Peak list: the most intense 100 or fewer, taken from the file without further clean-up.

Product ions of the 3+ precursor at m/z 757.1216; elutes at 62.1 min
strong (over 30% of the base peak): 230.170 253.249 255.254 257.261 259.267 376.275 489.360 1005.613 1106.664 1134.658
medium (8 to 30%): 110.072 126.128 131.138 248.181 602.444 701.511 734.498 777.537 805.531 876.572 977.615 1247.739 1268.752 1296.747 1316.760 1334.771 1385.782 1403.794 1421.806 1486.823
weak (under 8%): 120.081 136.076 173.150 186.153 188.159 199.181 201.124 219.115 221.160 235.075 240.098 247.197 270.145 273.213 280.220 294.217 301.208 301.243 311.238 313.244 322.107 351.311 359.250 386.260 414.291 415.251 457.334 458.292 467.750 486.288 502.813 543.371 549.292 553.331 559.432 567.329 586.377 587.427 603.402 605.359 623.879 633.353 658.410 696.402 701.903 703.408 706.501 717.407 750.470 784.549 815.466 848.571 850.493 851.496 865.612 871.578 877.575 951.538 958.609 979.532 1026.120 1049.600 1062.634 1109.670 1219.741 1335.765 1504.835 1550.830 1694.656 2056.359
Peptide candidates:
1. [TMT6plex]-K[TMT6plex]FAAEEISSM[Oxidation]VLIK[TMT6plex] [99%]
Modified residues: a TMT 6/10/11-plex tag on the N-terminus, a TMT 6/10/11-plex tag on K1, oxidation on M10 and a TMT 6/10/11-plex tag on K14
Formula: C95[13C]12H180N19[15N]3O28S
Theoretical neutral mass: 2268.3372 Da
Mass error: +2.6 ppm
Intensity explained: 61%
Bond coverage: 13 of 13
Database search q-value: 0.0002
What each peak is: 376.275 y1 | 489.360 y2 | 602.444 y3 | 701.511 y4 | 587.427 b1 | 294.217 b1++ | 734.498 b2 | 805.531 b3 | 876.572 b4 | 1005.613 b5 | 1134.658 b6 | 1247.739 b7 | 1334.771 b8 | 1421.806 b9 | 359.250 y1-NH3 | 784.549 y5-CH4SO | 871.578 y6-CH4SO | 958.609 y7-CH4SO | 1316.760 b8-H2O | 1403.794 b9-H2O | 1504.835 b10-CH4SO | 1550.830 b10-H2O | 559.432 a1 | 706.501 a2 | 777.537 a3 | 848.571 a4 | 977.615 a5 | 1106.664 a6 | 1219.741 a7 | 201.124 internal IS | 235.075 internal SM[Oxidation] | 322.107 internal SSM[Oxidation] | 120.081 imm(F) | 230.170 whole tag | 126.128 tag reporter | 131.138 tag reporter | 877.575 b4 13C | 1335.765 b8 13C

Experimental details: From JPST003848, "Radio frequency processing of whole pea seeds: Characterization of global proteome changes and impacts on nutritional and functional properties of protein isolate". The sample was prepared from Lathyrus oleraceus subsp. oleraceus. Sample details: material: seed protein isolate. Proteins were subjected to digestion with trypsin. The instrument used was Q Exactive.